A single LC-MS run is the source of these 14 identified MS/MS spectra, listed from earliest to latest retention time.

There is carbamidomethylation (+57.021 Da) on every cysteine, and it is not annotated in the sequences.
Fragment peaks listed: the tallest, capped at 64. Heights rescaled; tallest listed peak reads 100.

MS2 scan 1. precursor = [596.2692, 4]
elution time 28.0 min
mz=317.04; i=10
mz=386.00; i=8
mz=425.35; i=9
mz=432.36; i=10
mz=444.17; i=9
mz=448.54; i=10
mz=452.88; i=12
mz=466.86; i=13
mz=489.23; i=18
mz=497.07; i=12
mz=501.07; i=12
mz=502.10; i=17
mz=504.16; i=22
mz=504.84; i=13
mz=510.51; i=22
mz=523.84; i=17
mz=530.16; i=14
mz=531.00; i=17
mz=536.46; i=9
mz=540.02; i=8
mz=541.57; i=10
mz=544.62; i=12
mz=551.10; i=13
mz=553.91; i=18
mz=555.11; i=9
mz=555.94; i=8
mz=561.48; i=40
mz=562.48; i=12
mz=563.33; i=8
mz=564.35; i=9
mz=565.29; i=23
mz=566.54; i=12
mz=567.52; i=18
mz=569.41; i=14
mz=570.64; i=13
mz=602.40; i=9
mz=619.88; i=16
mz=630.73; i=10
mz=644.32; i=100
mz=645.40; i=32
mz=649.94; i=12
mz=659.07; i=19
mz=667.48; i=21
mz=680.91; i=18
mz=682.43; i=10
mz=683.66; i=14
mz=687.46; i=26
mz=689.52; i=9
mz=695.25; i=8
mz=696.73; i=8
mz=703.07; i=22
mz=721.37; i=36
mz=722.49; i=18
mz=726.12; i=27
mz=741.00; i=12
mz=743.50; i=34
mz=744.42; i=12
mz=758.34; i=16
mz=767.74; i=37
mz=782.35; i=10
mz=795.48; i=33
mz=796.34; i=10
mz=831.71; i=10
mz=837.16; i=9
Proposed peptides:
1) RYCLSDHSCPGAEKCCLLR (confidence 0.99)
Modifications: only the fixed ones; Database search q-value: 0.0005; Taxon: Gallus gallus
Assigned peaks:
mz,ion
561.48,y_4
767.74,b_13++
721.37,y_5
795.48,b_6
726.12,y_12++
510.51,b_8++
703.07,b_12++
667.48,b_11++
722.49,y_5 M+1
553.91,y_9++
562.48,y_4 M+1
682.43,y_11++
796.34,b_6 M+1

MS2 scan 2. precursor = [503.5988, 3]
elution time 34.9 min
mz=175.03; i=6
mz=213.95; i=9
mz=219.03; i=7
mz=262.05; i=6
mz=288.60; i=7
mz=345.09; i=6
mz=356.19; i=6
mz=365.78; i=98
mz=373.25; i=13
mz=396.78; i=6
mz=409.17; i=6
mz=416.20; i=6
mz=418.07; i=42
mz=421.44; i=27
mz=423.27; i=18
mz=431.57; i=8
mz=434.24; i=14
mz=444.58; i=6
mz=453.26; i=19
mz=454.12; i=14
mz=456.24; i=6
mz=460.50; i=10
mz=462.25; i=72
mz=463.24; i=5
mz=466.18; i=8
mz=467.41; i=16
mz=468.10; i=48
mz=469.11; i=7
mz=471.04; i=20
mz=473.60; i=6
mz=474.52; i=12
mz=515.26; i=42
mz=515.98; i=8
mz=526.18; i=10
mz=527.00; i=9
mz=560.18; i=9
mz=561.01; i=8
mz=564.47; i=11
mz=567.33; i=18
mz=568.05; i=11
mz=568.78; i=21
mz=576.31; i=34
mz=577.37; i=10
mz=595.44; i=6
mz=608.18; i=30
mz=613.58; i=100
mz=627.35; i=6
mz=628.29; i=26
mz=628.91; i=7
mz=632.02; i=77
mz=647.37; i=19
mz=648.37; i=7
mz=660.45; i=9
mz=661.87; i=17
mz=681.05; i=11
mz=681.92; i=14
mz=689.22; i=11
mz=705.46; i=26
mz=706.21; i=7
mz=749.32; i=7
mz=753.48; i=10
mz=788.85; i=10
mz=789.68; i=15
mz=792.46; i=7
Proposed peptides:
1) VFGRCELAAAMKR (confidence 0.99)
Modifications: only the fixed ones; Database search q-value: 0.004
Assigned peaks:
mz,ion
632.02,y_11++
576.31,y_5
705.46,y_12++
647.37,y_6
467.41,b_8++
434.24,y_3
577.37,y_5 M+1
648.37,y_6 M+1
288.60,y_5++
749.32,b_6
175.03,y_1

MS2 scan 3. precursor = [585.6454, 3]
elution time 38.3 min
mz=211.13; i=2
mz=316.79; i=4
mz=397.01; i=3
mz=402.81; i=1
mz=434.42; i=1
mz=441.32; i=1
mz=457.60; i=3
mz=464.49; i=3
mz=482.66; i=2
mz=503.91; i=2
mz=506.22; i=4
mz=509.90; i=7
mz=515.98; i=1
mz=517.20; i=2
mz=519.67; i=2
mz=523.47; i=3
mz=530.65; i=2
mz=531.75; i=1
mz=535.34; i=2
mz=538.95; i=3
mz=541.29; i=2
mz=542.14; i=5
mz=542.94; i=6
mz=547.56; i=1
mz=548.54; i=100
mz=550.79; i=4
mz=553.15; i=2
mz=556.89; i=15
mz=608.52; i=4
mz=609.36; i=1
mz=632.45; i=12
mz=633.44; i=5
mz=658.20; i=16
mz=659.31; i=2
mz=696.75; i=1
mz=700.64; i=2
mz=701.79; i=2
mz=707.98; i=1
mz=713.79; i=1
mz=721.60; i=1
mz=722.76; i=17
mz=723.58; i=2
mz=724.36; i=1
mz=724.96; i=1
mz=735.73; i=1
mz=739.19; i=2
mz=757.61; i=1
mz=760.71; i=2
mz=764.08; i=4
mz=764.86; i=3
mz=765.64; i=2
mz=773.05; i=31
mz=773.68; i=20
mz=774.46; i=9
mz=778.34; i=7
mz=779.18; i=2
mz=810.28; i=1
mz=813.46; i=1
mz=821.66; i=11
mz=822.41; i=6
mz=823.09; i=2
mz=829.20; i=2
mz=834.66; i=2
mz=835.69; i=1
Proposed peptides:
1) LPTEVRPGLCPATSTR (confidence 0.99)
Modifications: only the fixed ones; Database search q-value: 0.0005; Taxon: Gallus gallus
Assigned peaks:
mz,ion
773.05,y_14++
722.76,y_13++
658.20,y_12++
632.45,y_6
821.66,y_15++
633.44,y_6 M+1
608.52,y_11++
535.34,y_5
211.13,b_2

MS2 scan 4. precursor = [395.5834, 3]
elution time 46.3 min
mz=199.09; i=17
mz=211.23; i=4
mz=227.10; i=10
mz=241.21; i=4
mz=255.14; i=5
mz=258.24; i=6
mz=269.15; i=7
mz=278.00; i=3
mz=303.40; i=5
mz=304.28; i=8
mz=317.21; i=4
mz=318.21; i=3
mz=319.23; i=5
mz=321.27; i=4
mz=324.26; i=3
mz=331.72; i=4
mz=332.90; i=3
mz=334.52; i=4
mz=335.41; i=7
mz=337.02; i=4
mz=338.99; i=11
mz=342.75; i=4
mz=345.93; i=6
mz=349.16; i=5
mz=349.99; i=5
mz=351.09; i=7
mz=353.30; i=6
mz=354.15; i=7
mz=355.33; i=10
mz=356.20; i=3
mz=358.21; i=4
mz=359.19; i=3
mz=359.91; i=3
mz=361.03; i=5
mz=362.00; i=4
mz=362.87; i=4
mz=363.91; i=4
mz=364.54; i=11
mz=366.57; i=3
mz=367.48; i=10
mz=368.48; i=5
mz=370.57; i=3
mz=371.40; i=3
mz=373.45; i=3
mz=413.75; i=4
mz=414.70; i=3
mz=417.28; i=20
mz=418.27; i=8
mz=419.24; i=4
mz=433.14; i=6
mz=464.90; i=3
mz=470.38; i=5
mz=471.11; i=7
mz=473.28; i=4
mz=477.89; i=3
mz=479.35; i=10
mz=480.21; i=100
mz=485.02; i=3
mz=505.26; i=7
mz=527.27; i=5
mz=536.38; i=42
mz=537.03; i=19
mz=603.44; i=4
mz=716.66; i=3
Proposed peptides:
1) ILNKLSVLER (confidence 0.99)
Modifications: none; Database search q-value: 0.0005; Taxon: Gallus gallus
Assigned peaks:
mz,ion
480.21,y_8++
536.38,y_9++
417.28,y_3
199.09,a_2
227.10,b_2
304.28,y_2
603.44,y_5

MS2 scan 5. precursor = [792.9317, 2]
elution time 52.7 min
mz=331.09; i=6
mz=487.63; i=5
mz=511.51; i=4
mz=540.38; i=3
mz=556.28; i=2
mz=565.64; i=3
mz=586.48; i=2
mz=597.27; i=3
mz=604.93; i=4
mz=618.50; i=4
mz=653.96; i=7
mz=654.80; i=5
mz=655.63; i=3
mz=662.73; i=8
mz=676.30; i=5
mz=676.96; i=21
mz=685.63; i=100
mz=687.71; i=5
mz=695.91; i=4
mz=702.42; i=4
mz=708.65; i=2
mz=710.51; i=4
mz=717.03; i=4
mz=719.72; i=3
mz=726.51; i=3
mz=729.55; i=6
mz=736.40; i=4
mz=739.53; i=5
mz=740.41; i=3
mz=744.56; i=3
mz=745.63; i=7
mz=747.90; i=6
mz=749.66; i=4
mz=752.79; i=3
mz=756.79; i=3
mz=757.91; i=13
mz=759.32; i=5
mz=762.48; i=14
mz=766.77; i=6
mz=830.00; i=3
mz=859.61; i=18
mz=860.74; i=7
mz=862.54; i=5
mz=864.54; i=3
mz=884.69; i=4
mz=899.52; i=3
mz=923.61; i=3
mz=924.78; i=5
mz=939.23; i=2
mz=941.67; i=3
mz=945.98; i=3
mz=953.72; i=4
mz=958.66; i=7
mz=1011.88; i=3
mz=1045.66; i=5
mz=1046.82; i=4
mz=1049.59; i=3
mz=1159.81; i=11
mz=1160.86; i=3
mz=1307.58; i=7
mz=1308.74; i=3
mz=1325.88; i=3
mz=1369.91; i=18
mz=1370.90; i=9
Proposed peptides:
1) SQPINSVATTVVGSPK (confidence 0.99)
Modifications: none; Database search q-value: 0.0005
Assigned peaks:
mz,ion
685.63,y_14++
1369.91,y_14
859.61,y_9
1159.81,y_12
1370.90,y_14 M+1
958.66,y_10
860.74,y_9 M+1
1045.66,y_11
1046.82,y_11 M+1
1160.86,y_12 M+1
726.51,b_7
941.67,y_10-NH3
540.38,b_5
586.48,y_6

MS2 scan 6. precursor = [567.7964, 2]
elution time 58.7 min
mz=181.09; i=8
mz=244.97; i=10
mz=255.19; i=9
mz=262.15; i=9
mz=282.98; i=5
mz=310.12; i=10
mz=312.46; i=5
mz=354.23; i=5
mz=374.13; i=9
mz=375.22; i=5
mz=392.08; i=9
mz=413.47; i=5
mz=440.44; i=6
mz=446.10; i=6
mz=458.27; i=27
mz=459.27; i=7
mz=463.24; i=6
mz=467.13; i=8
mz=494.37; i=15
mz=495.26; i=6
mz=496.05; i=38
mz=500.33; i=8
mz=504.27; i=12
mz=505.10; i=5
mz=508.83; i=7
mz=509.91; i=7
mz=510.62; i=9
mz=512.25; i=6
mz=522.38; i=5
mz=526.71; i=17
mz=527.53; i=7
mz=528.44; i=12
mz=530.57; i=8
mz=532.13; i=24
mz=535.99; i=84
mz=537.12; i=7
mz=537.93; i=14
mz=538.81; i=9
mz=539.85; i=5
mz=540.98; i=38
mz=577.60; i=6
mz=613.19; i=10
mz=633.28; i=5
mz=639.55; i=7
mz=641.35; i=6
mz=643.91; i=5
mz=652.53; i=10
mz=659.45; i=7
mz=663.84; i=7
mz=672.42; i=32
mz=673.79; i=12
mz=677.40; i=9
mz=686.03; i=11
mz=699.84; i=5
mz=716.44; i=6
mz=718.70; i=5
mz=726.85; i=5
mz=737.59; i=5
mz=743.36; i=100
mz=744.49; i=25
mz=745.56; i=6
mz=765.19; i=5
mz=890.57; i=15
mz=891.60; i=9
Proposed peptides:
1) M[+15.9949]PFALTPVDK (confidence 0.99)
Modifications: oxidation on M1; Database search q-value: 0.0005
Assigned peaks:
mz,ion
743.36,y_7
672.42,y_6
458.27,y_4
744.49,y_7 M+1
494.37,y_9++
890.57,y_8
244.97,b_2
374.13,b_3-H2O
677.40,b_6
262.15,y_2
891.60,y_8 M+1
392.08,b_3
659.45,b_6-H2O
459.27,y_4 M+1
463.24,b_4

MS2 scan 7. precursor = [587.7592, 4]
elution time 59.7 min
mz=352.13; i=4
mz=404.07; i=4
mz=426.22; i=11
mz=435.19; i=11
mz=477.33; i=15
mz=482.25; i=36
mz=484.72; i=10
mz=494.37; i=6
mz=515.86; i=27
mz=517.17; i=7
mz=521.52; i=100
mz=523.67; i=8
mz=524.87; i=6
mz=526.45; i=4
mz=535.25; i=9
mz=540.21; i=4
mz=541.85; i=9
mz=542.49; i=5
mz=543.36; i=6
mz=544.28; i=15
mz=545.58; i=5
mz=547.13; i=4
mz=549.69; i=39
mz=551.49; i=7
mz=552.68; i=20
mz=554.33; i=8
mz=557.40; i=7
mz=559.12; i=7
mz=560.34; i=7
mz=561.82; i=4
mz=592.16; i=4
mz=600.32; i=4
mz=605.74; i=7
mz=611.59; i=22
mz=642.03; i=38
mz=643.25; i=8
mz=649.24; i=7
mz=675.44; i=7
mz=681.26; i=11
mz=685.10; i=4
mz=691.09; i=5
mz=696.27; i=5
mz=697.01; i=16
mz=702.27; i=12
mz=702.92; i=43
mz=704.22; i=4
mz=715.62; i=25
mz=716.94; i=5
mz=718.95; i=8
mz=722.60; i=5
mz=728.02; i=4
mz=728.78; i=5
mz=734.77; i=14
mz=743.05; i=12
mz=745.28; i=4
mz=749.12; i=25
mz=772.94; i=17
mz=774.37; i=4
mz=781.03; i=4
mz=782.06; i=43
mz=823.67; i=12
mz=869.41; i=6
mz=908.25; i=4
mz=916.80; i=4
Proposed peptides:
1) NECIWTDM[+15.9949]LSNFGHSGHQAK (confidence 0.99)
Modifications: oxidation on M8; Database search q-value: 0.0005; Taxon: Gallus gallus
Assigned peaks:
mz,ion
549.69,y_15+++
642.03,y_12++
515.86,y_14+++
715.62,y_13++
611.59,y_16+++
772.94,y_14++
477.33,y_13+++
734.77,b_19+++
823.67,y_15++
484.72,y_9++
541.85,y_10++
517.17,b_4
404.07,b_3
540.21,y_5

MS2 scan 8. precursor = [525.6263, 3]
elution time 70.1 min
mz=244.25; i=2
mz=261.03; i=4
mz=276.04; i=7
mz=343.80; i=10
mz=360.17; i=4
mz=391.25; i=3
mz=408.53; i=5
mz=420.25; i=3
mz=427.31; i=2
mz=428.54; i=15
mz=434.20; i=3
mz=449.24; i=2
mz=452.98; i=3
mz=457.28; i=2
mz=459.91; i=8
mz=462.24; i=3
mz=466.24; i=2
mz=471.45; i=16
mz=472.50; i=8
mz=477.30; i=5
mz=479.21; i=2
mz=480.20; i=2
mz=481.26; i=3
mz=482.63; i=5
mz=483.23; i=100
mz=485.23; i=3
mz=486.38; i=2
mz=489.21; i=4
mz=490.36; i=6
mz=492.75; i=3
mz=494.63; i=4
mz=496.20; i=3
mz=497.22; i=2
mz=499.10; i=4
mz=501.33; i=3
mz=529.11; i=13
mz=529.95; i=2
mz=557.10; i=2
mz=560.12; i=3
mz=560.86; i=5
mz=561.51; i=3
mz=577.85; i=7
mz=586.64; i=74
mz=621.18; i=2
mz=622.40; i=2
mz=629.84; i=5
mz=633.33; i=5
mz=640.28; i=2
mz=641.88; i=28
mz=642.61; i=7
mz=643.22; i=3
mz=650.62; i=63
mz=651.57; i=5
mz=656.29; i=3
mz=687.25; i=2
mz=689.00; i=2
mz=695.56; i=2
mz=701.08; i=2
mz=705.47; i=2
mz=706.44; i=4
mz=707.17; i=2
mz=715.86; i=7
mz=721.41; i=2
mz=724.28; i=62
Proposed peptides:
1) GAFQDLKELERLR (confidence 0.99)
Modifications: none; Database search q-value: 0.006; Taxon: Gallus gallus
Assigned peaks:
mz,ion
483.23,y_11+++
586.64,y_9++
650.62,y_10++
724.28,y_11++
529.11,y_8++
343.80,y_5++
276.04,b_3

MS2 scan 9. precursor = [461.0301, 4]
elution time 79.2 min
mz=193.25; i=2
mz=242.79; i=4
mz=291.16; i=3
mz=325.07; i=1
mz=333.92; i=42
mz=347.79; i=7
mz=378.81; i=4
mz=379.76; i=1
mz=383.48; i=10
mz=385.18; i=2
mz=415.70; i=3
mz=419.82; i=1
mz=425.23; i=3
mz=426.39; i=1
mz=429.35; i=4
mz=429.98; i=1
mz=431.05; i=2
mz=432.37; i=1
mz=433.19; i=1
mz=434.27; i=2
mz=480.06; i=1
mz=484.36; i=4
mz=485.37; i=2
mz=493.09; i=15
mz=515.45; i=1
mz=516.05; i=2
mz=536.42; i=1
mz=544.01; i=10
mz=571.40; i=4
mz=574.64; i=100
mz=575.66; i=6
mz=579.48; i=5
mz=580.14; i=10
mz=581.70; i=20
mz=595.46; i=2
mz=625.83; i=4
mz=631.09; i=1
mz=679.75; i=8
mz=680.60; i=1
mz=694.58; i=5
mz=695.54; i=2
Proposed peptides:
1) VLRDPIYVEVRLLQK (confidence 0.99)
Modifications: none; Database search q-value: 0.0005; Taxon: Gallus gallus
Assigned peaks:
mz,ion
574.64,y_9++
581.70,y_14+++ or b_5
493.09,y_8++
383.48,y_9+++
679.75,y_11++
347.79,b_6++
694.58,b_6
429.35,b_7++
242.79,b_4++
695.54,b_6 M+1

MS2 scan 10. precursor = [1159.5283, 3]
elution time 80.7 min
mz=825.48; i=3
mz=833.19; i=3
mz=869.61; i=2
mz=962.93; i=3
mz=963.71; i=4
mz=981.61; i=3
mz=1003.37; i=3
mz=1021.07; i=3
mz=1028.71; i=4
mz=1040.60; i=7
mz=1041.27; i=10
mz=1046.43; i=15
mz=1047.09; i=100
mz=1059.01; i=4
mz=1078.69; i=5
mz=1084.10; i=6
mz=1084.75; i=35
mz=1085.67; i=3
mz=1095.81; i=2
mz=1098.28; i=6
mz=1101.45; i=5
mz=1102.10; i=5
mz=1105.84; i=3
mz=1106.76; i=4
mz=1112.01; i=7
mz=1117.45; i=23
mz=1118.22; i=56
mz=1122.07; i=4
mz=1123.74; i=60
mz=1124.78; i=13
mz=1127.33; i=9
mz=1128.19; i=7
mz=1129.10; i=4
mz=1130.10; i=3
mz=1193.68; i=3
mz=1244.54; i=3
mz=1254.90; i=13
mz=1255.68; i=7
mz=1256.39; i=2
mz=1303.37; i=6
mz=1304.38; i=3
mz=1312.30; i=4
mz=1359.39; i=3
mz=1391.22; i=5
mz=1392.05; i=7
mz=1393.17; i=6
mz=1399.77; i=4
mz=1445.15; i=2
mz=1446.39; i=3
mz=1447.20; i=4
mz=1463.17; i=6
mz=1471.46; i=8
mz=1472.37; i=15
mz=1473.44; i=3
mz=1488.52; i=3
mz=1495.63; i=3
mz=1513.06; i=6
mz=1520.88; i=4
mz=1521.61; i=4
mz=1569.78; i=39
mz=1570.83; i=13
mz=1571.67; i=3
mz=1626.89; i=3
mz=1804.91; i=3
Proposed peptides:
1) ILLPVCGTDGFTYDNECGICAHNAQHGTEVK (confidence 0.90)
Modifications: only the fixed ones; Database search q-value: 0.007; Taxon: Gallus gallus
Assigned peaks:
mz,ion
1046.43,y_28+++
1472.37,b_26++
1254.90,y_22++
1471.46,y_26++
1102.10,y_19++
1391.22,y_25++
1312.30,y_23++
1521.61,y_14
1520.88,y_27++
962.93,y_17++

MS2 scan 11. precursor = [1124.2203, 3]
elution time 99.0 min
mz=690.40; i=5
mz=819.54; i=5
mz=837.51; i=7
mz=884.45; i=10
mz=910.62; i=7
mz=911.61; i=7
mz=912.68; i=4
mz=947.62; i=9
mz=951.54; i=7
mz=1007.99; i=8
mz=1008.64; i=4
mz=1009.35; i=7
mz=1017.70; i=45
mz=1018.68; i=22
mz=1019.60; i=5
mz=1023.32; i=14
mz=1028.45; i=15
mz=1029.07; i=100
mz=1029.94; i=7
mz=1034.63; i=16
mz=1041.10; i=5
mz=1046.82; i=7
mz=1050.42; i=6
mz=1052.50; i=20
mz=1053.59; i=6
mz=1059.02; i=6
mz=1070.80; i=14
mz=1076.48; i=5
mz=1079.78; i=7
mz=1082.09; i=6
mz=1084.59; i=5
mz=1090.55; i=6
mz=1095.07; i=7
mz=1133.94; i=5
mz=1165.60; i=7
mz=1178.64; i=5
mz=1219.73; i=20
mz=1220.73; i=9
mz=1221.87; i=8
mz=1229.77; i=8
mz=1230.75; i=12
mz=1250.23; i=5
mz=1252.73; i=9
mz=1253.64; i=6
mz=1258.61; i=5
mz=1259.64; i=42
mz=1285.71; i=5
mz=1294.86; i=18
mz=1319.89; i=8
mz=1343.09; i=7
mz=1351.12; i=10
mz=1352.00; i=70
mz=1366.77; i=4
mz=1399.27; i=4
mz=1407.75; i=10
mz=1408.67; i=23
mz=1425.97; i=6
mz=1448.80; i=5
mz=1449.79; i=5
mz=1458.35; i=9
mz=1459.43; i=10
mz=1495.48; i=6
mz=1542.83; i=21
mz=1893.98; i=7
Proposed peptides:
1) ESAPATINAGTDLDNPKDLEVSDPTETTLSLR (confidence 0.90)
Modifications: none; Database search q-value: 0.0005
Assigned peaks:
mz,ion
1017.70,y_9
1018.68,y_9 M+1
1052.50,y_30+++
1219.73,y_11
884.45,a_10
1351.12,y_25++
1407.75,y_26++
1220.73,y_11 M+1
1458.35,y_27++
1007.99,y_18++
837.51,b_9-H2O
1076.48,b_21++
690.40,y_6
1258.61,y_23++
819.54,y_7

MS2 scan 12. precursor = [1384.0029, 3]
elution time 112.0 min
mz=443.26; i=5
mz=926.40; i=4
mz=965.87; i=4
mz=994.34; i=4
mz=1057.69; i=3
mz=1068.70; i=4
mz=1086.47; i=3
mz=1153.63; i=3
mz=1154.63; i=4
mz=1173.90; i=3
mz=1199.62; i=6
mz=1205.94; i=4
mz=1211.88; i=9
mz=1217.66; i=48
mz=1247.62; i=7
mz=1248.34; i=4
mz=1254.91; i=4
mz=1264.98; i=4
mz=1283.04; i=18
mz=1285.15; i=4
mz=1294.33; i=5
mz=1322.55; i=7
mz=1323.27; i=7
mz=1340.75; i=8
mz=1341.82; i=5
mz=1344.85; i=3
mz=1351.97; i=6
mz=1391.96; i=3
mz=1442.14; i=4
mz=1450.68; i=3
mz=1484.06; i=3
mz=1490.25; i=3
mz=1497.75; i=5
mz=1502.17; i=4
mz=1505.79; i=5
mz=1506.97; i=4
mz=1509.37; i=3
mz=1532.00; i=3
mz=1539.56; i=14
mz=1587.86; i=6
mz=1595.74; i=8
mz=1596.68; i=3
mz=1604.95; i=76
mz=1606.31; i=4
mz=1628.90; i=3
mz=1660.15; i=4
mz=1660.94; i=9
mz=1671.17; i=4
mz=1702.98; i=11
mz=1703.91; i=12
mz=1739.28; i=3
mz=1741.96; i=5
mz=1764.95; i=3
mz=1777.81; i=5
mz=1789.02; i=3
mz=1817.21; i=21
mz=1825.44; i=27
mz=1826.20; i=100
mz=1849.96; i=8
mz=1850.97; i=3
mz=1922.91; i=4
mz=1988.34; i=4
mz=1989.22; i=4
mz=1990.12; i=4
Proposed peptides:
1) LASTQPGCQPTQTTDAFVLFHFPVTQCGTTVQVIEDR (confidence 0.90)
Modifications: only the fixed ones; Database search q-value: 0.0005; Taxon: Gallus gallus
Assigned peaks:
mz,ion
1217.66,y_32+++
1825.44,y_32++
1817.21,y_32-NH3++
1283.04,y_22++
1703.91,y_15 M+1
1702.98,y_15
1849.96,y_16
926.40,b_9-NH3
1173.90,y_20++
1850.97,y_16 M+1

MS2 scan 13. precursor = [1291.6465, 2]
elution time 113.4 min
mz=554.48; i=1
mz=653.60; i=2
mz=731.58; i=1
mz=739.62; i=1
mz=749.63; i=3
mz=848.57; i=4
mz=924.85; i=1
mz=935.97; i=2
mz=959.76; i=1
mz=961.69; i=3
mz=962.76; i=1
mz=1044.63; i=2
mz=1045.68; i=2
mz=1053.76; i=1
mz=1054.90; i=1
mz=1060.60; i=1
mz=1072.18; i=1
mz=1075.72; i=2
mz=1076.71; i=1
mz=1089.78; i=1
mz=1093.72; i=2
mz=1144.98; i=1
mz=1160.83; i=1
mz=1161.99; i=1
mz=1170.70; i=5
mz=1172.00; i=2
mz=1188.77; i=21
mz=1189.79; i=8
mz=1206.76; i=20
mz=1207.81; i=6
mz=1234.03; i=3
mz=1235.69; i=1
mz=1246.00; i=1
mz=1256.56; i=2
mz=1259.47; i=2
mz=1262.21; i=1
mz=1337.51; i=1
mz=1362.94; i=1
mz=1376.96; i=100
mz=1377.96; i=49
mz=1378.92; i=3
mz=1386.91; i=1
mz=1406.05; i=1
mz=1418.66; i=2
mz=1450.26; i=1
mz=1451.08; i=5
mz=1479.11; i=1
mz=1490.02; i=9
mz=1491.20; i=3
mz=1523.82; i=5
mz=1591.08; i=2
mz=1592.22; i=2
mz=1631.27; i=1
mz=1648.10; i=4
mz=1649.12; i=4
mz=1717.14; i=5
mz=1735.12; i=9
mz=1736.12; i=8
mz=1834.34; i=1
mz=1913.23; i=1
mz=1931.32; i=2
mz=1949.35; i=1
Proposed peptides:
1) VQCVFDVSGTLPPEEASLVYFPK (confidence 0.99)
Modifications: only the fixed ones; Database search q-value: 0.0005; Taxon: Gallus gallus
Assigned peaks:
mz,ion
1376.96,y_12
1377.96,y_12 M+1
1188.77,b_11-H2O
1206.76,b_11
1490.02,y_13
1735.12,y_16
1736.12,y_16 M+1
1207.81,b_11 M+1
1717.14,y_16-H2O
848.57,b_7
1648.10,y_15
1649.12,y_15 M+1
1491.20,y_13 M+1
653.60,y_5
1053.76,y_9
554.48,y_4
1054.90,y_9 M+1

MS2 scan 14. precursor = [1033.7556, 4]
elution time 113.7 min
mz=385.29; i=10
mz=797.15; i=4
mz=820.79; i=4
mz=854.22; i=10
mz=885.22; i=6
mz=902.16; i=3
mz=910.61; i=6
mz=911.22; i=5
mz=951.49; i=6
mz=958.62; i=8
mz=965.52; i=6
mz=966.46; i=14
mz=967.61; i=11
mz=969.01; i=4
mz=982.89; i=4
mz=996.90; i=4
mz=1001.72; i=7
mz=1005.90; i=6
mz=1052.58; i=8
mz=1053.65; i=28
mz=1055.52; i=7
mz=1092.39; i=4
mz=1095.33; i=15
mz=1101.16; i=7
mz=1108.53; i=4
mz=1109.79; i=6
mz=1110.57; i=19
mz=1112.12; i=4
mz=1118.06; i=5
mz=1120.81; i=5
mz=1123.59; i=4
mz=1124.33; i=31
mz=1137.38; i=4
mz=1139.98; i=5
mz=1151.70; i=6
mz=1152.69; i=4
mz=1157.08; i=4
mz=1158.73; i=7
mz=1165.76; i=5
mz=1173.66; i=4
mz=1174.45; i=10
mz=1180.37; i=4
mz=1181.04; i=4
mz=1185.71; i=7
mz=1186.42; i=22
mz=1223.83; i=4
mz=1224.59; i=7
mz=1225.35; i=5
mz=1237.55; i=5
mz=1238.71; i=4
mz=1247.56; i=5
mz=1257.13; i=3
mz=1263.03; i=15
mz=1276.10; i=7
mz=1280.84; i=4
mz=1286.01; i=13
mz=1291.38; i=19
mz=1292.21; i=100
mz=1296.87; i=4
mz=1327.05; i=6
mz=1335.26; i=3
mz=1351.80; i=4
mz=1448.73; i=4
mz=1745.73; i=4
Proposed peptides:
1) LM[+15.9949]SDDWSTERPFTGFQLGDILNIQAEVSTENHVPLR (confidence 0.98)
Modifications: oxidation on M2; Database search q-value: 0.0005; Taxon: Gallus gallus
Assigned peaks:
mz,ion
1291.38,y_34+++
385.29,y_3
854.22,y_15++
1052.58,y_9
1109.79,y_20++
1327.05,b_23++
1151.70,y_10
910.61,y_16++
965.52,y_8
1237.55,b_10
1157.08,b_20++
1173.66,y_21++
1238.71,b_10 M+1
1280.84,y_11
797.15,y_14++
1351.80,y_12
1152.69,y_10 M+1

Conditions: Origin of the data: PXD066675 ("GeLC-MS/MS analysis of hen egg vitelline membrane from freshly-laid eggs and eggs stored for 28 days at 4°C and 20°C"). The material is from Gallus gallus. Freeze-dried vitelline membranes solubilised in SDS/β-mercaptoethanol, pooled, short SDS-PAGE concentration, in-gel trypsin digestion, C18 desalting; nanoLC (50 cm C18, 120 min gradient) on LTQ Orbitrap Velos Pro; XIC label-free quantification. The peptides come from proteins digested with trypsin. The mass spectrometer used for acquisition was LTQ Orbitrap Velos. Fragment masses are of low resolution, good to about 0.5 m/z.